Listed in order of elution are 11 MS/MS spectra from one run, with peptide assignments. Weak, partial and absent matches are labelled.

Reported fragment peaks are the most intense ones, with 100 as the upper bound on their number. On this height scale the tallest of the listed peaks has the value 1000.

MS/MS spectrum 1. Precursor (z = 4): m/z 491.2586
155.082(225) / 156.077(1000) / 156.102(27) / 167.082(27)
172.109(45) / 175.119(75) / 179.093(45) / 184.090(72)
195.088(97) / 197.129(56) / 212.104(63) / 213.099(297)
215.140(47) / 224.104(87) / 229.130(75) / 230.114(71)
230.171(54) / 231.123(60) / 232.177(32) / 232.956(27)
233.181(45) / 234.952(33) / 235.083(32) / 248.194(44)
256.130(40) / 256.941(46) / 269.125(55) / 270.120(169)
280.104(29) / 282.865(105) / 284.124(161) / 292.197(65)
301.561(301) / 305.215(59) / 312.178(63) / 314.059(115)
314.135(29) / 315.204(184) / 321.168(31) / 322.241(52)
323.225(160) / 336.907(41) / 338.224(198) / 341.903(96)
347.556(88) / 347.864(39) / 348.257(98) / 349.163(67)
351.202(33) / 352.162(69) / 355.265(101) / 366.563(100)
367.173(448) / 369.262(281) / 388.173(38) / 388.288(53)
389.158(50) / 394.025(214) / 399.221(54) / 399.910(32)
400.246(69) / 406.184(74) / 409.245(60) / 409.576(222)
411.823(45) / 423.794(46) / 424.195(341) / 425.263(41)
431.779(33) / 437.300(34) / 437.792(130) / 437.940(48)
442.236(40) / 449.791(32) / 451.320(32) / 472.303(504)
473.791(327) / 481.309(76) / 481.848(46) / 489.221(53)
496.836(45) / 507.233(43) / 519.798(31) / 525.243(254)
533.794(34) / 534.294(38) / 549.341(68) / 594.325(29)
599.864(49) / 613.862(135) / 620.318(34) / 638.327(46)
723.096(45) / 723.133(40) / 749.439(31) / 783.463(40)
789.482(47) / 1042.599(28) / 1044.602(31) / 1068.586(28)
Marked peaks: {"y1 +H": 156.077, "y2 +G": 213.099, "y3 +G": 270.120, "y4 +P": 367.173, "y4^2": 184.090, "y5 +G": 424.195, "y6 +T": 525.243, "y7 +I": 638.327, "b1^2 +[TMTpro]-K[TMTpro]": 369.262, "b2^2 +H": 437.792, "b2^3": 292.197, "b3^3 +S[Phospho]": 347.864, "b5^3 +PG": 399.221, "b6^3 +E": 442.236, "y2-H2O": 195.088, "y4-H2O": 349.163, "y6-H2O": 507.233, "y7-H2O": 620.318, "b3-H3PO4^2": 472.303, "b5-H3PO4^2": 549.341, "b6-H3PO4^2": 613.862, "b9-H3PO4^2": 749.439, "int(PG)": 155.082, "int(IT-H2O)": 197.129, "int(GPG)": 212.104, "int(IT)": 215.140, "int(TGP)": 256.130, "int(GPGG)": 269.125, "int(PGE)": 284.124, "whole tag": 305.215}
Candidates:
#1 [TMTpro]-K[TMTpro]HS[Phospho]PGEITGPGGH - 99%
Explained intensity: 50%
Bonds covered: 11 of 12
Peptide ends: one end was not made by the enzyme

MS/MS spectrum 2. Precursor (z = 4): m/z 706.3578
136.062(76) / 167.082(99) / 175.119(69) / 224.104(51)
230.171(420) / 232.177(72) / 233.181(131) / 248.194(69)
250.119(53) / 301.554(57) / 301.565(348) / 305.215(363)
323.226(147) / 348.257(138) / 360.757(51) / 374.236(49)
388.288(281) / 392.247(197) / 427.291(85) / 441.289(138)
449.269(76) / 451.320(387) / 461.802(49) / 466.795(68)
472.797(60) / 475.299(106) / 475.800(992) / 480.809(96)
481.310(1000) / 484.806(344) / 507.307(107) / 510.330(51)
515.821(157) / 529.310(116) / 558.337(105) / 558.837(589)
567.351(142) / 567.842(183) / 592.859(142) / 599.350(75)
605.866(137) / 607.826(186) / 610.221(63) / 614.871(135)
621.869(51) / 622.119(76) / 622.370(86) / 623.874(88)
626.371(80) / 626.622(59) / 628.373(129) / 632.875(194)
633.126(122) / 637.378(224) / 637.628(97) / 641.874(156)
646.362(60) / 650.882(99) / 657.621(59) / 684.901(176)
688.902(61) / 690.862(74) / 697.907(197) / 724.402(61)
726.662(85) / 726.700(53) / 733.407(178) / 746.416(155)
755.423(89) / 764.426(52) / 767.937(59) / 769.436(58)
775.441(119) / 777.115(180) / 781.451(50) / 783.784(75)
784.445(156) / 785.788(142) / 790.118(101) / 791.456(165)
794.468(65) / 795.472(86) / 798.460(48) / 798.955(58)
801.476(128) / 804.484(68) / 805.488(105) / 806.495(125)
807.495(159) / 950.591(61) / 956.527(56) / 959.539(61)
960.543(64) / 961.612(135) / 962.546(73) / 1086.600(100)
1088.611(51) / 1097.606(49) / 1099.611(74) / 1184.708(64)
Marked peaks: {"y1 +K[TMTpro]": 451.320, "y3^2 +LR": 360.757, "y6 +PGS": 961.612, "y6^2": 481.310, "b1 +[TMTpro]-S": 392.247, "b2 +G": 449.269, "b3^2 +K[TMTpro]": 441.289, "y6-NH3^2": 472.797, "y7-H3PO4^2": 515.821, "y9-H3PO4^2": 614.871, "b4-H3PO4": 950.591, "b4-H3PO4^2": 475.800, "b6-H3PO4^2": 607.826, "whole tag": 305.215}
Candidates:
#1 [TMTpro]-SGK[TMTpro]S[Phospho]PS[Phospho]PSPTS[Phospho]PGSLRK[TMTpro] - 40%
#2 [TMTpro]-SGK[TMTpro]S[Phospho]PSPS[Phospho]PTS[Phospho]PGSLRK[TMTpro] - 30%
#3 [TMTpro]-SGK[TMTpro]SPS[Phospho]PS[Phospho]PTS[Phospho]PGSLRK[TMTpro] - 20%

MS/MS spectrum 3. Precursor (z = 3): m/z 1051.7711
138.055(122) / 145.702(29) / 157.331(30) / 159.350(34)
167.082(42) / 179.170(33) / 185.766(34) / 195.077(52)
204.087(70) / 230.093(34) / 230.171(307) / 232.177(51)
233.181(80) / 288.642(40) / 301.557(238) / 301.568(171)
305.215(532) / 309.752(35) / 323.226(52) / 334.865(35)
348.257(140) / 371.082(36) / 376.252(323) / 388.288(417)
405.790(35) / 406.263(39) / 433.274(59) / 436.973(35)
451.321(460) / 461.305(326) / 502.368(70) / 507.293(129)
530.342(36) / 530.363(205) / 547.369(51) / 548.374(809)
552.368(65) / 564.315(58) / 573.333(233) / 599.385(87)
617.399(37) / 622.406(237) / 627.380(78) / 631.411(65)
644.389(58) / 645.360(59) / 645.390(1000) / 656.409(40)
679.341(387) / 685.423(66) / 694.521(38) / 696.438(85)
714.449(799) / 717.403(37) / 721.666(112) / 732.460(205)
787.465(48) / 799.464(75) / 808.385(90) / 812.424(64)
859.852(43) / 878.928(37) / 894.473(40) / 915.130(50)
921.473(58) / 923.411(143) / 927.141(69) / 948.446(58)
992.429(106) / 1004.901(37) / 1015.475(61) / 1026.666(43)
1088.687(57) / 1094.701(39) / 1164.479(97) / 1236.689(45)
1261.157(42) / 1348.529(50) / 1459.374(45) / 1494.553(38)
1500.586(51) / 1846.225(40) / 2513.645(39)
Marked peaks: {"y1 +K[TMTpro]": 451.321, "y2 +P": 548.374, "y4 +PS[Phospho]": 812.424, "b1 +[TMTpro]-A": 376.252, "b2 +M": 507.293, "b3 +G": 564.315, "b4 +D": 679.341, "b5 +E": 808.385, "b6 +D": 923.411, "y2-H2O": 530.363, "y3-H3PO4": 617.399, "y4-H3PO4": 714.449, "y6-H3PO4^2": 622.406, "b7-H3PO4": 992.429, "b9-H3PO4": 1164.479, "a1": 348.257, "whole tag": 305.215}
Candidates:
#1 [TMTpro]-AMGDEDS[Phospho]GDS[Phospho]DTS[Phospho]PK[TMTpro]PS[Phospho]PK[TMTpro] - 45%
#2 [TMTpro]-AMGDEDS[Phospho]GDSDT[Phospho]S[Phospho]PK[TMTpro]PS[Phospho]PK[TMTpro] - 30%
#3 [TMTpro]-AMGDEDS[Phospho]GDS[Phospho]DT[Phospho]SPK[TMTpro]PS[Phospho]PK[TMTpro] - 15%
#4 [TMTpro]-AMGDEDSGDS[Phospho]DT[Phospho]S[Phospho]PK[TMTpro]PS[Phospho]PK[TMTpro] - 5%

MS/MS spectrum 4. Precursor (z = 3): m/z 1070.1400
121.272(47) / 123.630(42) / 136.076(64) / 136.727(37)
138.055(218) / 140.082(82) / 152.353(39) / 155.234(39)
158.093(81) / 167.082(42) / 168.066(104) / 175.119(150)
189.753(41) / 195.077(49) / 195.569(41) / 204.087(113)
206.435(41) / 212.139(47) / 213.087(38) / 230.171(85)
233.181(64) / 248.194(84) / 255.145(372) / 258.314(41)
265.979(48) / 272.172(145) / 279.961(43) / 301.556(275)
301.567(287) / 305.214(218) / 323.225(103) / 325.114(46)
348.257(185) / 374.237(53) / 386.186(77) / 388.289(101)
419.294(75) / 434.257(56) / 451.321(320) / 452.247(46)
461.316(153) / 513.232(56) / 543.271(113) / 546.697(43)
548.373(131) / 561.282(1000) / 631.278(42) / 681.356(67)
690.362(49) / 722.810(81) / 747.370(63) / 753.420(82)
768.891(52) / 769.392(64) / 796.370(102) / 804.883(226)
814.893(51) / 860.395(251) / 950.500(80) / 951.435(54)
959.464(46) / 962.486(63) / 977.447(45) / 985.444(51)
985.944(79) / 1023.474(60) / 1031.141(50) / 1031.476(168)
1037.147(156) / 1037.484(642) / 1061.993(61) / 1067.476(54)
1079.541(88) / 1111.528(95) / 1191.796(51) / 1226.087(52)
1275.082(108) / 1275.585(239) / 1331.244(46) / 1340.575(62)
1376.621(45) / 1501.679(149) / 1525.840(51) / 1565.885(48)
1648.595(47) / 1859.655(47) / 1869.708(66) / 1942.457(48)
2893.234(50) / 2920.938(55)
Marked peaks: {"y1 +R": 175.119, "y2 +P": 272.172, "y5 +GTM": 561.282, "y8 +PSD": 860.395, "y9 +V": 959.464, "y13": 1501.679, "b1 +[TMTpro]-R": 461.316, "b3 +YE": 753.420, "y1-NH3": 158.093, "y2-NH3": 255.145, "y3-NH3": 386.186, "y5-H2O": 543.271, "b5-H3PO4": 950.500, "b6-H3PO4": 1079.541, "b9-H3PO4^2": 747.370, "b10-H3PO4^2": 804.883, "b18-H3PO4^2": 1275.082, "precursor-H3PO4^3": 1037.147, "immonium Y": 136.076, "whole tag": 305.214, "precursor-H3PO4^3 isotope": 1037.484, "b18-H3PO4^2 isotope": 1275.585}
Candidates:
#1 [TMTpro]-RYEQS[Phospho]EEREDYSQ[Deamidated]YVPSDGTMPR via the M+1 peak - 90%
Explained intensity: 47%
Bonds covered: 8 of 22

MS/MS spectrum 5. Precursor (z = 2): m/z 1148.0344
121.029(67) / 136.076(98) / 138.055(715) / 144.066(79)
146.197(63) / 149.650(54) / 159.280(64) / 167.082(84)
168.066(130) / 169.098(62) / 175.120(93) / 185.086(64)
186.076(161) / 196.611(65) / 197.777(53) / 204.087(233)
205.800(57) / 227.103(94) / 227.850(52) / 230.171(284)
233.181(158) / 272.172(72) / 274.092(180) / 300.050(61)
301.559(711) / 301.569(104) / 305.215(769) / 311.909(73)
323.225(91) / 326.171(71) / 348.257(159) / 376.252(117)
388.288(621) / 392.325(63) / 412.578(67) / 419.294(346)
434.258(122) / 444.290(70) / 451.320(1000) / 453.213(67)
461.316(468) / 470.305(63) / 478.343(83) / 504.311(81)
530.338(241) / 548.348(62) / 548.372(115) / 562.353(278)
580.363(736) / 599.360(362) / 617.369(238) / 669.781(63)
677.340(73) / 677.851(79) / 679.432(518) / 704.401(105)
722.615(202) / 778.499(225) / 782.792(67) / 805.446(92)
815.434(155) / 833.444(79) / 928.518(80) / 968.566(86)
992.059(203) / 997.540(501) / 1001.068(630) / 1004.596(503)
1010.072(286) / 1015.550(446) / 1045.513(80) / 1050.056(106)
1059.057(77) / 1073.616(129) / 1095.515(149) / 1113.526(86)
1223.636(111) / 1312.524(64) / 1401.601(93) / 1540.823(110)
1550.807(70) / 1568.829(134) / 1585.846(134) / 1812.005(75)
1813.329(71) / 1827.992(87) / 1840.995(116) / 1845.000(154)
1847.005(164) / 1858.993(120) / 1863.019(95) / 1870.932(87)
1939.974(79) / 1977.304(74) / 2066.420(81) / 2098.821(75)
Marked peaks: nothing assigned
Candidates: no confident match

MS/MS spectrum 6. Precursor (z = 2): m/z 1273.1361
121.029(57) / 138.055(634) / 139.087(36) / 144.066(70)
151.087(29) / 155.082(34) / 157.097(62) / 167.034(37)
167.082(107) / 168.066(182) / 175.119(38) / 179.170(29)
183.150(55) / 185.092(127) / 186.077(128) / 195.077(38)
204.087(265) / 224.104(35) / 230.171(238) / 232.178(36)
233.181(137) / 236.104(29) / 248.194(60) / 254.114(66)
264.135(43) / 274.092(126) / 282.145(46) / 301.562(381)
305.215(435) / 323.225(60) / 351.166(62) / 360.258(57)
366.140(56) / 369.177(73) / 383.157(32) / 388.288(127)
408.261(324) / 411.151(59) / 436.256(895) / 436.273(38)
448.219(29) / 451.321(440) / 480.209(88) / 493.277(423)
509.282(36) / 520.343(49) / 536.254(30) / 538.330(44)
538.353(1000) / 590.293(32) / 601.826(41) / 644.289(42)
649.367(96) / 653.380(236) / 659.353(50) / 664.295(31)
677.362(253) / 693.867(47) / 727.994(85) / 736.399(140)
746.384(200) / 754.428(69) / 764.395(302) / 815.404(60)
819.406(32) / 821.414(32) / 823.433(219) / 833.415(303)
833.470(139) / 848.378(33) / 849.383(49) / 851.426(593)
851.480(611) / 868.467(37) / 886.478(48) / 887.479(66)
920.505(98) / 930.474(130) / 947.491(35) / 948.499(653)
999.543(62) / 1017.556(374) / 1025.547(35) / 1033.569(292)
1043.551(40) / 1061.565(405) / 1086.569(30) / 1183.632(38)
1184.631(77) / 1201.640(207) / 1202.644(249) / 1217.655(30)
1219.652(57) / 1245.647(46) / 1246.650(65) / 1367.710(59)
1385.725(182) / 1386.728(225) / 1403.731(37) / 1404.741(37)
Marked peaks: {"y1 +K[TMTpro]": 451.321, "y2 +S": 538.353, "y3 +D": 653.380, "y4 +T": 754.428, "y5 +P": 851.480, "b1 +[TMTpro]-M": 436.256, "b2 +G": 493.277, "b4 +PS": 677.362, "b5 +S": 764.395, "b6 +S": 851.426, "b8 +PI": 1061.565, "b10 +PS": 1245.647, "y2-H2O": 520.343, "y5-H2O": 833.470, "y6-H3PO4": 920.505, "y7-H3PO4": 1017.556, "y9-H3PO4": 1201.640, "y11-H3PO4": 1385.725, "b4-H2O": 659.353, "b5-H2O": 746.384, "b6-H2O": 833.415, "b7-H2O": 930.474, "b8-H2O": 1043.551, "a1": 408.261, "a4": 649.367, "a5": 736.399, "a6": 823.433, "a8": 1033.569, "a10": 1217.655, "int(GP)": 155.082, "int(PS-CO)": 157.097, "int(PS-H2O)": 167.082, "int(PS)": 185.092, "int(PSP-H2O)": 264.135, "int(PSP)": 282.145, "int(PSPS)": 369.177, "whole tag": 305.215, "y9-H3PO4 isotope": 1202.644, "b10 isotope": 1246.650, "y11-H3PO4 isotope": 1386.728}
Candidates:
#1 [TMTpro]-MGPSSSPIPSPSPS[Phospho]PTDSK[TMTpro] via the M+1 peak - 99%
Explained intensity: 65%
Bonds covered: 12 of 18

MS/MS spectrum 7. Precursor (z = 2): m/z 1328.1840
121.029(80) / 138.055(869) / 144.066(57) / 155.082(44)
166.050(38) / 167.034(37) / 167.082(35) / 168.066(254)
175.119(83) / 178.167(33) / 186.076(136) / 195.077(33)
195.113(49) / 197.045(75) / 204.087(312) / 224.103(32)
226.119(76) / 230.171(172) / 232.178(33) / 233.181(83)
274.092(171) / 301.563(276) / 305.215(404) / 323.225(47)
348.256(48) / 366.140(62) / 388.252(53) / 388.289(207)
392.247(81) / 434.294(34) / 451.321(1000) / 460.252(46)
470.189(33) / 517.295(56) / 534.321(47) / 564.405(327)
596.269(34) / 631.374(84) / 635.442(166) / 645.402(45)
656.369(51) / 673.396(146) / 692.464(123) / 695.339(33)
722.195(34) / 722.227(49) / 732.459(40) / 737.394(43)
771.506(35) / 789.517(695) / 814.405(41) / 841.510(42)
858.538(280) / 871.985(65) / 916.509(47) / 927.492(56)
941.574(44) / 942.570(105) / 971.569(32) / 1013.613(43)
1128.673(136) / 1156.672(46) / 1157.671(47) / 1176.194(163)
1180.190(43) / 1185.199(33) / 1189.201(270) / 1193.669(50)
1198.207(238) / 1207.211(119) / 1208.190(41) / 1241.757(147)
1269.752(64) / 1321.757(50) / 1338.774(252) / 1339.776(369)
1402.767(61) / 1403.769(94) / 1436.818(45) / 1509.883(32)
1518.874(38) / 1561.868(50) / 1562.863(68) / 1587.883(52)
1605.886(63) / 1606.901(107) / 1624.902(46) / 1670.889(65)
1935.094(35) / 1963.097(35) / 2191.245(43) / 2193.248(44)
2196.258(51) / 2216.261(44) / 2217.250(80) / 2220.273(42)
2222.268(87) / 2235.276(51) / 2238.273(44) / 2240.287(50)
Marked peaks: {"y1 +K[TMTpro]": 451.321, "y2 +L": 564.405, "y3 +A": 635.442, "y4 +G": 692.464, "y5 +P": 789.517, "b3 +[TMTpro]-M[Oxidation]ER": 737.394, "y1-NH3": 434.294, "y6-H3PO4": 858.538, "b2-CH4SO": 517.295, "b3-CH4SO": 673.396, "b8-CH4SO": 1156.672, "b9-CH4SO": 1269.752, "b10-H3PO4": 1402.767, "int(PGA)": 226.119, "whole tag": 305.215, "b8-CH4SO isotope": 1157.671, "b10-H3PO4 isotope": 1403.769}
Candidates:
#1 [TMTpro]-M[Oxidation]ERPSISVIS[Phospho]PTS[Phospho]PGALK[TMTpro] via the M+1 peak - 30%
#2 [TMTpro]-M[Oxidation]ERPSIS[Phospho]VISPTS[Phospho]PGALK[TMTpro] via the M+1 peak - 25%
#3 [TMTpro]-M[Oxidation]ERPS[Phospho]ISVISPTS[Phospho]PGALK[TMTpro] via the M+1 peak - 25%

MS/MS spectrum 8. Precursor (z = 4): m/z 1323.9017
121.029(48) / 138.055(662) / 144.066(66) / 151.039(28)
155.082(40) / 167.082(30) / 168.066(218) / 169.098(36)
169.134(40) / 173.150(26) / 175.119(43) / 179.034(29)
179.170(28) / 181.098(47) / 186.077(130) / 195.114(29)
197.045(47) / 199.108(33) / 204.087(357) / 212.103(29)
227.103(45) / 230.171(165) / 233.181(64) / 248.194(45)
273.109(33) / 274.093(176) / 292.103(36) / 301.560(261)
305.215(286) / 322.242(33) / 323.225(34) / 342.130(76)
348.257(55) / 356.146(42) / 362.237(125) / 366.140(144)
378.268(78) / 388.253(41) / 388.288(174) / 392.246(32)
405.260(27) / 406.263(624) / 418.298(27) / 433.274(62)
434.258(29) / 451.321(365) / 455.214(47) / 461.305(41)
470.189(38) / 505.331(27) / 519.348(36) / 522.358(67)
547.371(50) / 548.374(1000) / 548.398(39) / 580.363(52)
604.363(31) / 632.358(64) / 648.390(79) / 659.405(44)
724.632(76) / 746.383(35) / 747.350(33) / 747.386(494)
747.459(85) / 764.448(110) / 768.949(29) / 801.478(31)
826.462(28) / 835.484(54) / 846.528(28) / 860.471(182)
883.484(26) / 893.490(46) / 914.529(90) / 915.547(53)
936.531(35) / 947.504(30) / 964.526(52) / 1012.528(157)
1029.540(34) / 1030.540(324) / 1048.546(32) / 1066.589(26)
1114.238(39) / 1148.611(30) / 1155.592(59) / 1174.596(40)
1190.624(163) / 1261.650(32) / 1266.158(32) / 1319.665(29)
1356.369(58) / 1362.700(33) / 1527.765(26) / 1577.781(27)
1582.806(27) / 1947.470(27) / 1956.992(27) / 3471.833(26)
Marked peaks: {"y1 +K[+304.2071]": 451.321, "y2 +P": 548.374, "y4 +SE": 764.448, "y5 +A": 835.484, "y6 +E": 964.526, "y8 +PE": 1190.624, "y9 +E": 1319.665, "b1 +[+304.2071]-T": 406.263, "b3 +PE": 632.358, "b4 +D": 747.386, "b5 +I": 860.471, "b6 +S": 947.504, "b7 +T": 1048.546, "y3-H2O": 659.405, "b7-H2O": 1030.540, "a1": 378.268, "a3": 604.363, "int(PED)": 342.130, "int(EPE)": 356.146, "int(PEDI)": 455.214, "int(PPEGTK[+304.2071])": 914.529, "whole tag": 305.215}
Candidates:
#1 [+304.2071]-TPEDISTPPEGTK[+304.2071]PC[+58.0055]LQT[+79.9663]PVTSERGS[+79.9663]PIVQEPEEASEPK[+304.2071] via the M+1 peak - 25%
#2 [+304.2071]-TPEDIST[+79.9663]PPEGTK[+304.2071]PC[+58.0055]LQTPVTSERGS[+79.9663]PIVQEPEEASEPK[+304.2071] via the M+1 peak - 10%
#3 [+304.2071]-TPEDISTPPEGTK[+304.2071]PC[+58.0055]LQTPVTS[+79.9663]ERGS[+79.9663]PIVQEPEEASEPK[+304.2071] via the M+1 peak - 5%
#4 [+304.2071]-TPEDIST[+79.9663]PPEGTK[+304.2071]PC[+58.0055]LQT[+79.9663]PVTSERGSPIVQEPEEASEPK[+304.2071] via the M+1 peak - 5%

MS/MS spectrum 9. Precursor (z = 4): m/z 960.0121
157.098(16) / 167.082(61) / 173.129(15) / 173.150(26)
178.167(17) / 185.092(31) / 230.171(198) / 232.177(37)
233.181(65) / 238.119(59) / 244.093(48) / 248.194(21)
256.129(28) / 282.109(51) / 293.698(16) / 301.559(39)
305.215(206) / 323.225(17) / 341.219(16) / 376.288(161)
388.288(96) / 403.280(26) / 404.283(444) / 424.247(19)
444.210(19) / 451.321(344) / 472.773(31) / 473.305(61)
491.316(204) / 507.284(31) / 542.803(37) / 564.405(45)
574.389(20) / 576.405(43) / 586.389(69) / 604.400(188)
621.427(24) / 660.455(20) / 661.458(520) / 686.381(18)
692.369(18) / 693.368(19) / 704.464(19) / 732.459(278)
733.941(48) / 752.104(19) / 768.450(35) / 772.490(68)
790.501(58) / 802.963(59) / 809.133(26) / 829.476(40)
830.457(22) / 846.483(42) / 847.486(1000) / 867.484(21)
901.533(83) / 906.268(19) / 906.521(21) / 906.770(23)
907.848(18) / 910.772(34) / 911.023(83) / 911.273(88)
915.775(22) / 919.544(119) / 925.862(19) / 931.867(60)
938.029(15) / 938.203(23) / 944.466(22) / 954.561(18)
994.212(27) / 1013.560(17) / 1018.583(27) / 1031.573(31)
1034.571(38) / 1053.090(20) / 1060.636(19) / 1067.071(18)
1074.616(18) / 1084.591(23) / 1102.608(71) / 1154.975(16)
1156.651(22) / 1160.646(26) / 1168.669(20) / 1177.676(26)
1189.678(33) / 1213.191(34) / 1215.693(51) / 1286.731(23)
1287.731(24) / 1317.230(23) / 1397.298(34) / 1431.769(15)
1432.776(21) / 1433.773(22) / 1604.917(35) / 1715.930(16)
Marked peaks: {"y1 +K[TMTpro]": 451.321, "y2 +L": 564.405, "y3 +P": 661.458, "y4 +E": 790.501, "y5 +E": 919.544, "y6 +D": 1034.571, "y7^2 +K[TMTpro]": 733.941, "b1 +[TMTpro]-V": 404.283, "b2 +S": 491.316, "b3 +L": 604.400, "b4 +Q": 732.459, "b5 +D": 847.486, "b7 +PS": 1031.573, "b8 +A": 1102.608, "b9 +L": 1215.693, "b10 +A": 1286.731, "b14^2": 1018.583, "y4-H2O": 772.490, "y5-H2O": 901.533, "y8-H3PO4^2": 768.450, "b2-H2O": 473.305, "b3-H2O": 586.389, "b5-H2O": 829.476, "b5-NH3": 830.457, "b7-H2O": 1013.560, "b8-H2O": 1084.591, "b15-H3PO4^2": 1053.090, "a1": 376.288, "a3": 576.405, "a4": 704.464, "a8": 1074.616, "int(PS-CO)": 157.098, "int(PS-H2O)": 167.082, "int(PS)": 185.092, "int(PSA-H2O)": 238.119, "int(QD)": 244.093, "int(PSA)": 256.129, "int(SLQD)": 444.210, "whole tag": 305.215, "b10 isotope": 1287.731}
Candidates:
#1 [TMTpro]-VSLQDPSALATSK[TMTpro]ES[Phospho]S[Phospho]K[TMTpro]DEEPLK[TMTpro] via the M+1 peak - 60%
#2 [TMTpro]-VSLQDPSALATS[Phospho]K[TMTpro]ESS[Phospho]K[TMTpro]DEEPLK[TMTpro] via the M+1 peak - 20%
#3 [TMTpro]-VSLQDPSALAT[Phospho]SK[TMTpro]ESS[Phospho]K[TMTpro]DEEPLK[TMTpro] via the M+1 peak - 15%

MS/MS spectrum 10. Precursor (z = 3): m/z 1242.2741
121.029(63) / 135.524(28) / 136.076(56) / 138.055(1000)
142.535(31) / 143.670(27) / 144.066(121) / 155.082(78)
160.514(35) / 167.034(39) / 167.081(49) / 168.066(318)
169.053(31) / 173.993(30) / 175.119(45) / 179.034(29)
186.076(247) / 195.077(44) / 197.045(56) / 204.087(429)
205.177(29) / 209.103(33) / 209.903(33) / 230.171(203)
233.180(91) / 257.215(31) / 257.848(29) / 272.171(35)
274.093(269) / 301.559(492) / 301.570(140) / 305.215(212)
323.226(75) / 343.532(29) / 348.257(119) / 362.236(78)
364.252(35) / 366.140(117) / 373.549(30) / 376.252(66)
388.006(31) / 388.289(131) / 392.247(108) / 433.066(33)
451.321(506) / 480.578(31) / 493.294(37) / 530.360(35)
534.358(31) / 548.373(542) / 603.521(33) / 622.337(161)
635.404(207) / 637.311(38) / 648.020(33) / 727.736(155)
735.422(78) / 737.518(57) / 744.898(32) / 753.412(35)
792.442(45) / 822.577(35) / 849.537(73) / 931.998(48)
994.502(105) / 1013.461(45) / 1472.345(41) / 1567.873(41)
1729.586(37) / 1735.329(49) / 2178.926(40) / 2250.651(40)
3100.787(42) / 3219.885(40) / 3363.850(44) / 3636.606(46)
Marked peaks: {"y1 +K[TMTpro]": 451.321, "y2 +P": 548.373, "y3 +S": 635.404, "y5 +TI": 849.537, "b1 +[TMTpro]-S": 392.247, "b2 +T": 493.294, "b3 +E": 622.337, "b4 +L": 735.422, "b5 +G": 792.442, "b7 +SD": 994.502, "y2-H2O": 530.360, "y15-NH3^2": 931.998, "a1": 364.252, "immonium Y": 136.076, "whole tag": 305.215}
Candidates:
#1 [TMTpro]-STELGSDY[Phospho]YELSDSRGSAQESLDTISPK[TMTpro] via the M+1 peak - 25%
#2 [TMTpro]-STELGSDYYELSDSRGSAQES[Phospho]LDTISPK[TMTpro] via the M+1 peak - 25%
#3 [TMTpro]-STELGSDYY[Phospho]ELSDSRGSAQESLDTISPK[TMTpro] via the M+1 peak - 15%
#4 [TMTpro]-STELGSDYYELS[Phospho]DSRGSAQESLDTISPK[TMTpro] via the M+1 peak - 10%

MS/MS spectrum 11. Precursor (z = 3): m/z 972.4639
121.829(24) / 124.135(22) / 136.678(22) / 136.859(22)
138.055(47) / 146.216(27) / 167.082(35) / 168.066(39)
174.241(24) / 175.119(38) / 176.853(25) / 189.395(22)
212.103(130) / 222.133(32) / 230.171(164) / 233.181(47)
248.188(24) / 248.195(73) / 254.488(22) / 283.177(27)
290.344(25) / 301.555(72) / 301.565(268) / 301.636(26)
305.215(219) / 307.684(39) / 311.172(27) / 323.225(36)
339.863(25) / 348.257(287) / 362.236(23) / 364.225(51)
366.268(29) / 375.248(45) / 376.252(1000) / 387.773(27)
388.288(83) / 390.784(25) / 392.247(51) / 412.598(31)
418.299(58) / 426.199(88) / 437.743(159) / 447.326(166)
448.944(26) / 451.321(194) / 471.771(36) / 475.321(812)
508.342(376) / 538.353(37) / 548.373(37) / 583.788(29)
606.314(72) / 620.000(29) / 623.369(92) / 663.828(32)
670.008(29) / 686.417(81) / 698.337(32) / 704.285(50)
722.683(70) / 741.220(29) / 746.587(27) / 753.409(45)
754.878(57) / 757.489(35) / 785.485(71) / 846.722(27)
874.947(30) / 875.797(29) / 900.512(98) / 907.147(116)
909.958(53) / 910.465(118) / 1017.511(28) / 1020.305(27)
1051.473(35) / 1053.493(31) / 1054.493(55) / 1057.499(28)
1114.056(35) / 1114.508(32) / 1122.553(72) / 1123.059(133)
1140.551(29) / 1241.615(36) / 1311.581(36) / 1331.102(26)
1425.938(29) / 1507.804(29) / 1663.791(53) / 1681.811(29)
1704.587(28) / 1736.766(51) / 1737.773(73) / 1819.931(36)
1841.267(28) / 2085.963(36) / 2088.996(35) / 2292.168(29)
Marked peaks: {"y1 +K[TMTpro]": 451.321, "y2 +G": 508.342, "y3 +D": 623.369, "y8^2": 606.314, "y9^2 +D": 663.828, "b1 +[TMTpro]-A": 376.252, "b2 +V": 475.321, "b4 +PN": 686.417, "b5 +V": 785.485, "b6 +D": 900.512, "y10-H3PO4^2": 698.337, "y11-H3PO4^2": 754.878, "a1": 348.257, "a2": 447.326, "a5": 757.489, "int(PN)": 212.103, "int(VPN)": 311.172, "int(PNVD)": 426.199, "whole tag": 305.215}
Candidates:
#1 [TMTpro]-AVPNVDAGS[Phospho]IIS[Phospho]DTERSDDGK[TMTpro] via the M+1 peak - 99%
Explained intensity: 51%
Bonds covered: 10 of 20

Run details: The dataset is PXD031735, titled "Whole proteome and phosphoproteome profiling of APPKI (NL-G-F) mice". Sampled organism(s): Mus musculus. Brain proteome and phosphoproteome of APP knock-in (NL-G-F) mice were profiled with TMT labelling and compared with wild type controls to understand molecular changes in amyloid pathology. Brains lysed, digested, labeled with 16 TMT tags and pooled; basic pH RP fractionation, 95% phosphopeptide enrichment and 5% whole proteome; nano-LC 2.5 h (proteome) or 4 h (phospho) gradient on Q Exactive HF. The sample: material: brain. Cleaved with trypsin. MS instrument: Q Exactive HF | fragmentation: HCD.